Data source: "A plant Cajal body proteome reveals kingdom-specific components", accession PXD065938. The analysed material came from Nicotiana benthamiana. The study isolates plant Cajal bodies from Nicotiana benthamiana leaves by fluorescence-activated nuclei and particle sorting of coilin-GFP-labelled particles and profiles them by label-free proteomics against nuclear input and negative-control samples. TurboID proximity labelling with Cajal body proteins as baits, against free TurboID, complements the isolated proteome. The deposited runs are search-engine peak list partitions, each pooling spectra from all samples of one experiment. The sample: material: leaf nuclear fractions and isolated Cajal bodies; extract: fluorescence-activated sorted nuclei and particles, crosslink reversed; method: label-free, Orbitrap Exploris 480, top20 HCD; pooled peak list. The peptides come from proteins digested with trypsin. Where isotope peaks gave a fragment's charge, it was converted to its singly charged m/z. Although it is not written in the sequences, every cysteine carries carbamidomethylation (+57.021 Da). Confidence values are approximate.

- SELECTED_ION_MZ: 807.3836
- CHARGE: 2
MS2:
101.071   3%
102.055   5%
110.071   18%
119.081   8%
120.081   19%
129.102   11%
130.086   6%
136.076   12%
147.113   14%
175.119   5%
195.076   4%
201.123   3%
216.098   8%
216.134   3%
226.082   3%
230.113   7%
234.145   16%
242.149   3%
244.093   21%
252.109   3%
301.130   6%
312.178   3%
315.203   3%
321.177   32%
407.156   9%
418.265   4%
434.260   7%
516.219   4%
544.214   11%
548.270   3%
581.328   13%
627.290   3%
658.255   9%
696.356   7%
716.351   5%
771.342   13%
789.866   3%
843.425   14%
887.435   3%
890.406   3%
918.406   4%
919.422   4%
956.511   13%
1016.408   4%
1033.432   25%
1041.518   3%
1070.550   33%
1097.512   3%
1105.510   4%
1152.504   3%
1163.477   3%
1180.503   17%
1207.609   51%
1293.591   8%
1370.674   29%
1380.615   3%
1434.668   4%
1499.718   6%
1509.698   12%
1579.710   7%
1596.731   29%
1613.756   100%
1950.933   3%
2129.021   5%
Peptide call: NEYHNLFDFISSK
Certainty: 0.99
Chemical formula: C74H104N18O23; Monoisotopic mass: 1612.7522 Da; Backbone bonds with an ion: 12 of 12; Neutral mass: 1612.753 Da
Fragment ions: [(102.055, "imm. E"), (110.071, "imm. H"), (120.081, "imm. F"), (129.102, "y1-H2O"), (130.086, "y1-NH3"), (136.076, "imm. Y"), (147.113, "y1"), (201.123, "internal-IS"), (216.098, "a2"), (216.134, "y2-H2O"), (226.082, "b2-H2O"), (234.145, "y2"), (244.093, "b2"), (252.109, "internal-HN"), (301.130, "internal-YH"), (321.177, "y3"), (407.156, "b3"), (434.260, "y4"), (516.219, "a4"), (544.214, "b4"), (581.328, "y5"), (658.255, "b5"), (696.356, "y6"), (771.342, "b6"), (843.425, "y7"), (918.406, "b7"), (956.511, "y8"), (1016.408, "b8-NH3"), (1033.432, "b8"), (1070.550, "y9"), (1152.504, "a9"), (1163.477, "b9-NH3"), (1180.503, "b9"), (1207.609, "y10"), (1293.591, "b10"), (1370.674, "y11"), (1380.615, "b11"), (1499.718, "y12"), (1613.756, "precursor")]